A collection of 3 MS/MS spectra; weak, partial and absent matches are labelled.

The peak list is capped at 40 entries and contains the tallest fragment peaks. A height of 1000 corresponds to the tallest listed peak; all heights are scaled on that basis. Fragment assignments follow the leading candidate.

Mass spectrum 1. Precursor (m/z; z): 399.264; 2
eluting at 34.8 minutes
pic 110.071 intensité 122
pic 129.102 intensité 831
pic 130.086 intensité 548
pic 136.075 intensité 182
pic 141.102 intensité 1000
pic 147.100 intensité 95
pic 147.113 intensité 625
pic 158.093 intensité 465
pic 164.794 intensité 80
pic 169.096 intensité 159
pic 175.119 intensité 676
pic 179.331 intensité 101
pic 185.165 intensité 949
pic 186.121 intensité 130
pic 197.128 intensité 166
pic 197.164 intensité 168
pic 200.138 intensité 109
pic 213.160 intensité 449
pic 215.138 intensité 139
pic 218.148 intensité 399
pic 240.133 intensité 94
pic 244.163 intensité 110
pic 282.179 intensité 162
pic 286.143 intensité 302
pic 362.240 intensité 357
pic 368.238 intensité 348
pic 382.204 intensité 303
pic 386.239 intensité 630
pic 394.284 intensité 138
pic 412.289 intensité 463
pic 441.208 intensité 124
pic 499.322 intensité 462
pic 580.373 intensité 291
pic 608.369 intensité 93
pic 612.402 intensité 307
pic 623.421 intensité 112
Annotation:
| m/z | ion |
|---|---|
| 147.113 | y1 |
| 218.148 | y2 |
| 386.239 | y4 |
| 499.322 | y5 |
| 612.402 | y6 |
| 412.289 | b3 |
| 580.373 | b5 |
| 129.102 | y1-H2O |
| 130.086 | y1-NH3 |
| 200.138 | y2-H2O |
| 282.179 | b2-NH3 |
| 394.284 | b3-H2O |
| 240.133 | int. PAA |
Sequences that fit:
1. K[Carbamidomethyl]LLPAAK (60%)
2. [Carbamidomethyl]-KLLPAAK (25%)
Positional isomers that this scan does not fully resolve.

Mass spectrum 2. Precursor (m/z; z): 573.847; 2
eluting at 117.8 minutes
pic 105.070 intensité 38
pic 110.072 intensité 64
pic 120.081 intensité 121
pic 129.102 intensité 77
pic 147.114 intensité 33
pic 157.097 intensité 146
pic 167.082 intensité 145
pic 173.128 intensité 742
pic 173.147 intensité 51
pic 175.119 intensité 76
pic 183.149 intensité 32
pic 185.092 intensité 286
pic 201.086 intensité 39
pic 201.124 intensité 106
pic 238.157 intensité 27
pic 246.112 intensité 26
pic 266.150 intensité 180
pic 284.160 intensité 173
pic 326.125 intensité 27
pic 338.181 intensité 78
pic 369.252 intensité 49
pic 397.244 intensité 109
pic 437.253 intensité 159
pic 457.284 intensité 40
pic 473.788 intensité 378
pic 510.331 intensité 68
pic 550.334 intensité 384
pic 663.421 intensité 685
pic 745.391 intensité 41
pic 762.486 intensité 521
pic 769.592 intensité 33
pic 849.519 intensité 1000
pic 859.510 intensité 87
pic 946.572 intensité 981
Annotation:
| m/z | ion |
|---|---|
| 175.119 | y1 |
| 338.181 | y2 |
| 437.253 | y3 |
| 550.334 | y4 |
| 663.421 | y5 |
| 762.486 | y6 |
| 849.519 | y7 |
| 946.572 | y8 |
| 473.788 | y8++ |
| 201.124 | b2 |
| 173.128 | a2 |
| 157.097 | int. PS-CO |
| 167.082 | int. PS-H2O |
| 185.092 | int. PS |
| 266.150 | int. PSV-H2O |
| 284.160 | int. PSV |
| 397.244 | int. LPSV |
| 510.331 | int. PSVLL |
Sequences that fit:
1. SLPSVLLVYR (99%)
Molecular formula: C54H91N13O14

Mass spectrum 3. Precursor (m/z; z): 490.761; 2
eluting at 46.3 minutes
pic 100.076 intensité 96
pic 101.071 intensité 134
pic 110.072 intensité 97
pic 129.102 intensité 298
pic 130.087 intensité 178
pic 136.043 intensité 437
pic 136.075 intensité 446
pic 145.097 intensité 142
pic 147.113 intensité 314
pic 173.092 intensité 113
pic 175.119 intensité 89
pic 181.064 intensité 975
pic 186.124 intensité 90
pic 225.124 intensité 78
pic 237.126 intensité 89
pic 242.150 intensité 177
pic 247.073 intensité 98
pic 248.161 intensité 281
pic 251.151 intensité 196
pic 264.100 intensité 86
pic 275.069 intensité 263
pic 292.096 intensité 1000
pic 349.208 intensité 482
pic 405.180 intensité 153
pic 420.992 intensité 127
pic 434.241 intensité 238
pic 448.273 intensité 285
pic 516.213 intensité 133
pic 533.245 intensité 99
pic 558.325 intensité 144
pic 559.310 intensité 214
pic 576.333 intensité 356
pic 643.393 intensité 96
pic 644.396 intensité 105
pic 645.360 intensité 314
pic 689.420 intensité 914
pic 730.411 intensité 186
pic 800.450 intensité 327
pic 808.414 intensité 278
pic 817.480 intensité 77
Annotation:
| m/z | ion |
|---|---|
| 147.113 | y1 |
| 248.161 | y2 |
| 349.208 | y3 |
| 448.273 | y4 |
| 576.333 | y5 |
| 689.420 | y6 |
| 817.480 | y7 |
| 292.096 | b2 |
| 405.180 | b3 |
| 533.245 | b4 |
| 129.102 | y1-H2O |
| 130.087 | y1-NH3 |
| 558.325 | y5-H2O |
| 559.310 | y5-NH3 |
| 800.450 | y7-NH3 |
| 275.069 | b2-NH3 |
| 516.213 | b4-NH3 |
| 136.043 | a1 |
| 264.100 | a2 |
| 242.150 | int. QL |
| 101.071 | immonium Q |
Sequences that fit:
1. M[Dioxidation]QLQVTTK (90%)
Molecular formula: C40H73N11O15S

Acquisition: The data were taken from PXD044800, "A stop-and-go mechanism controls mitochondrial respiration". Biological source: Saccharomyces cerevisiae. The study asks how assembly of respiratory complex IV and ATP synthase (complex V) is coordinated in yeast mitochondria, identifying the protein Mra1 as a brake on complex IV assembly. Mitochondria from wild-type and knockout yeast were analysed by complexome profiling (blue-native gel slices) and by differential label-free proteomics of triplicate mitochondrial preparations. The proteins had been digested by trypsin. Data acquired on Orbitrap Exploris 480.